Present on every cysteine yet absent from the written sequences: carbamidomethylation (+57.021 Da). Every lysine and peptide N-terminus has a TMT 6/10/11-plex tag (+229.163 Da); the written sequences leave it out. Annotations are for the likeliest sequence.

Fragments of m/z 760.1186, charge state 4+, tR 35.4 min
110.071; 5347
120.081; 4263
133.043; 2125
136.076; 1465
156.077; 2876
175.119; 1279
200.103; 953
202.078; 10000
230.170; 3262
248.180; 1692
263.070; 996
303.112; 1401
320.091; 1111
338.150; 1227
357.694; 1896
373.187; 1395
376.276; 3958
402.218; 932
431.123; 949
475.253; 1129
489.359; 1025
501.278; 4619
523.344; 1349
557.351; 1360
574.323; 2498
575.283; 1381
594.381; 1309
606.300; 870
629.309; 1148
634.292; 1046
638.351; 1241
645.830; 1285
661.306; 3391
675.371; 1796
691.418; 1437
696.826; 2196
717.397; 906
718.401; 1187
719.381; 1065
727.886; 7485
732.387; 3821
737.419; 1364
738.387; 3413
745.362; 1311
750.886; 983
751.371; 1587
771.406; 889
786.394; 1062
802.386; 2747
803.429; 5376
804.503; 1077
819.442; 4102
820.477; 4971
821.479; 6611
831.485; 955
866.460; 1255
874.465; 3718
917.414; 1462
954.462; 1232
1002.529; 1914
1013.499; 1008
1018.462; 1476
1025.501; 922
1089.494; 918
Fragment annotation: 175.119: y_1 +R; 501.278: y_4 +PQT; 745.362: y_6 +PM(ox); 373.187: y_6(2+); 802.386: y_7 +G; 917.414: y_8 +D; 1018.462: y_9 +T; 1089.494: y_10 +A; 475.253: b_2 +NM; 574.323: b_3 +V; 675.371: b_4 +T; 732.387: b_5 +G; 803.429: b_6 +A; 874.465: b_7 +A; 1002.529: b_8 +Q; 738.387: y_7-CH4SO; 954.462: y_9-CH4SO; 1025.501: y_10-CH4SO; 786.394: b_6-NH3; 200.103: int. GAA; 303.112: int. CAA; 320.091: int. M(ox)DG; 133.043: immonium C(cam); 230.170: cleaved tag
Likeliest peptide: NMVTGAAQM(ox)DGAILVCAATDGPM(ox)PQTR - 99%
Mods: oxidation on M9 and oxidation on M23; Calculated mass: 3036.4340 Da; Precursor mass error: +3.7 ppm; Explained intensity: 36%; Bonds covered: 14 of 26; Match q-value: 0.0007; Protein match: Elongation factor Tu (tuf, A0A0N0ZV85); Position in protein: 91-117; Precursor neutral mass: 3036.445 Da; Order not fixed by the main ion series: N1-M2, M9-A17, P22-M23, P24-T26

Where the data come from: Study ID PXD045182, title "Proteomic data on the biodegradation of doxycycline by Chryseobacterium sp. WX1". The sample was prepared from Chryseobacterium sp. P567. Sample conditions: strain: WX1; material: cells; time: 24 h; medium: doxycycline degradation medium. The proteins had been digested by trypsin. The spectra come from Orbitrap Exploris 480, and fragmentation was by HCD.